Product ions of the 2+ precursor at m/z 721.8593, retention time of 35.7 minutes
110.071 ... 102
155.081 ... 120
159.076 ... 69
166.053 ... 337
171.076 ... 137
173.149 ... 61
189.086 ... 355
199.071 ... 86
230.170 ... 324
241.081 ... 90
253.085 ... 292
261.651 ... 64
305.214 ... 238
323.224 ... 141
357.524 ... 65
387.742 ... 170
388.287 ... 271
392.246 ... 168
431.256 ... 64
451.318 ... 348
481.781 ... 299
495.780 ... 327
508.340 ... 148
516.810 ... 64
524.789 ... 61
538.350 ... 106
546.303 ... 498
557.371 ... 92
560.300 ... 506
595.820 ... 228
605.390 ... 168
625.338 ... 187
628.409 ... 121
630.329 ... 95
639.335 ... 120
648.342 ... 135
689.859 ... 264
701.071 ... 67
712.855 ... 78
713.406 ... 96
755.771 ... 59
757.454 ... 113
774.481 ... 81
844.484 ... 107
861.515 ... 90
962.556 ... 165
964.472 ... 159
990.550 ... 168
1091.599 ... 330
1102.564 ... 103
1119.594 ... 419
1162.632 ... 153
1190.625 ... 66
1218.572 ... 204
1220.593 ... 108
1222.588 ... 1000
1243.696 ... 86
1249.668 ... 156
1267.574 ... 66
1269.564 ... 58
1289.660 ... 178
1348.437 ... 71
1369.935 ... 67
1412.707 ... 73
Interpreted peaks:
166.053	y1 +M[Oxidation]
253.085	y2 +S
774.481	b4
861.515	b5 +S
431.256	b5²⁺
990.550	b6 +E
495.780	b6²⁺
1119.594	b7 +E
560.300	b7²⁺
1190.625	b8 +A
595.820	b8²⁺
639.335	b9²⁺ +S
189.086	y2-CH4SO
557.371	b2-NH3
628.409	b3-NH3
757.454	b4-NH3
844.484	b5-NH3
1102.564	b7-NH3
630.329	b9-H2O²⁺
962.556	a6
1091.599	a7
1162.632	a8
689.859	precursor-CH4SO²⁺
712.855	precursor-H2O²⁺
305.214	tag ion
Leading candidate: [TMTpro]-RLAESEEASM[Oxidation] 99%
PTMs: a TMTpro tag on the N-terminus and oxidation on M10
Elemental formula: C52[13C]7H100N14[15N]2O23S
Theoretical neutral mass: 1441.7043 Da
Precursor mass error: -0.2 ppm
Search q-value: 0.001

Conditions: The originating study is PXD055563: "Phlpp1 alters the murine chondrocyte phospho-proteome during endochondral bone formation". The sample under study is from Mus musculus. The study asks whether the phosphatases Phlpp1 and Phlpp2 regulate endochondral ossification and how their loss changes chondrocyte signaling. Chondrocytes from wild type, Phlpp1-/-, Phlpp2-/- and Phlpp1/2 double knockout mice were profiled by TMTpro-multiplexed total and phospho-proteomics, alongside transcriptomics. The sample: material: chondrocytes; extract: total protein (unenriched); fraction: 12. Proteins were cut into peptides with trypsin. Data acquired on Orbitrap Fusion Lumos.